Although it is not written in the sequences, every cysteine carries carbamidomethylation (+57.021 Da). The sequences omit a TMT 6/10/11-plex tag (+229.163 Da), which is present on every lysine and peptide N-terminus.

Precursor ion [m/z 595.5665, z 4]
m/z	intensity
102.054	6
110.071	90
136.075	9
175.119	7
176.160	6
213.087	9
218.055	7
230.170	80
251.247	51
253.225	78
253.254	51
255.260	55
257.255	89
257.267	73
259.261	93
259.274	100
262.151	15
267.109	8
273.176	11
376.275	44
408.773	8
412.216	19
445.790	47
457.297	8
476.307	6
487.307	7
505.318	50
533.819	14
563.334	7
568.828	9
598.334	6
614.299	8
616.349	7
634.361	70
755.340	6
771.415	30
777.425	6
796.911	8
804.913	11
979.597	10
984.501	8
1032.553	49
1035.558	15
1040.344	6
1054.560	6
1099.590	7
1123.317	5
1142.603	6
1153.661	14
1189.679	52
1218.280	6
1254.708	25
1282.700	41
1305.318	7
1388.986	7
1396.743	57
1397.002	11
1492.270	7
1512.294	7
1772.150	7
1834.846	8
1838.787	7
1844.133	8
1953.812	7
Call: KTQYSSENPDHEEK [very strong]
PTMs: only the fixed ones; Elemental formula: C94[13C]12H166N23[15N]3O35; Calculated mass: 2378.2323 Da; Error: +1.9 ppm; Intensity explained: 36%; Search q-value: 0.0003; Taxon: Mytilus galloprovincialis; Observed mass: 2378.237 Da; Stretches of unproven order: K1-Q3, P9-D10
Peak labels: {"y(1)": 376.275, "y(2)": 505.318, "y(3)": 634.361, "y(4)": 771.415, "b(3)^2": 408.773, "b(4)": 979.597, "b(5)^2": 533.819, "b(6)": 1153.661, "b(7)": 1282.700, "b(8)": 1396.743, "b(10)^2": 804.913, "y(2)-18": 487.307, "y(3)-18": 616.349, "a(7)": 1254.708, "imm. E": 102.054, "imm. H": 110.071, "imm. Y": 136.075, "tag ion": 230.170}

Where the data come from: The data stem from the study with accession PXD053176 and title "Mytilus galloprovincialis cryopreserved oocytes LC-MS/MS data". Sample from Mytilus galloprovincialis. Experimental condition: material: oocytes; multiplexed conditions: seawater control, DMSO 1.5 M, ethylene glycol 1.5 M, each cryoprotectant with flash freezing or monitored slow freezing; fraction: 3. Proteins were subjected to digestion with trypsin. Mass spectrometer: LTQ Orbitrap Elite.